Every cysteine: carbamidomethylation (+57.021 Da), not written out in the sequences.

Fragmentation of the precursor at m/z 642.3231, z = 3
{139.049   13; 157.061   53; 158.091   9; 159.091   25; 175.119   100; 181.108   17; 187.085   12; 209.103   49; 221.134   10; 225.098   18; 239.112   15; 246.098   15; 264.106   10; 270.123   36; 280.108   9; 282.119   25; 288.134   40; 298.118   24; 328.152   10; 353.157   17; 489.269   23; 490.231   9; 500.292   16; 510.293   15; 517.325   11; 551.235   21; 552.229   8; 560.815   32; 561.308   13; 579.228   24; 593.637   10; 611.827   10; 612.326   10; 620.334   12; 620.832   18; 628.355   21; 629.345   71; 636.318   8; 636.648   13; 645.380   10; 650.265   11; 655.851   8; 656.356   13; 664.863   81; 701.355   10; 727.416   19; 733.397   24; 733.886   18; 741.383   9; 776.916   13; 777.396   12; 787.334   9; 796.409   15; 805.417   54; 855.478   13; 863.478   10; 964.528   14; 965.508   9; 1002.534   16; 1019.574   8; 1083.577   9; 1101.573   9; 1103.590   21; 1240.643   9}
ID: EWGSHAHTFQVQSVRR (99%)
Modifications: none | Theoretical neutral mass: 1923.9452 Da | Share of listed intensity explained: 70% | Taxon: Mus musculus | Observed mass: 1923.947 Da | Order taken from the database: E1-W2, F9-V11, S13-R15
Fragment assignments: y1 175.119; y4 517.325; y5 645.380; y8 1019.574; y8(2+) 510.293; y9(2+) 560.815; y10(2+) 629.345; y11(2+) 664.863; y12(2+) 733.397; y13(2+) 776.916; y14(2+) 805.417; y1-NH3 158.091; y4-NH3 500.292; y5-NH3 628.355; y6-NH3 727.416; y7-NH3 855.478; y9-NH3 1103.590; y10-NH3 1240.643; y10-H2O(2+) 620.334; y10-NH3(2+) 620.832; y11-H2O(2+) 655.851; y11-NH3(2+) 656.356; y14-H2O(2+) 796.409; b2-H2O 298.118; b5-H2O 579.228; b6-H2O 650.265; b7-H2O 787.334; a2 288.134; p-H2O(3+) 636.318; p-NH3(3+) 636.648; internal HA-CO 181.108; internal HA 209.103; internal SH 225.098; internal HT 239.112; internal GSH 282.119; internal GSHA 353.157; imm(W) 159.091

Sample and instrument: The sample was sourced from Mus musculus. Proteolysis: trypsin. Spectra were acquired by HCD fragmentation; the instrument was LTQ Orbitrap Velos.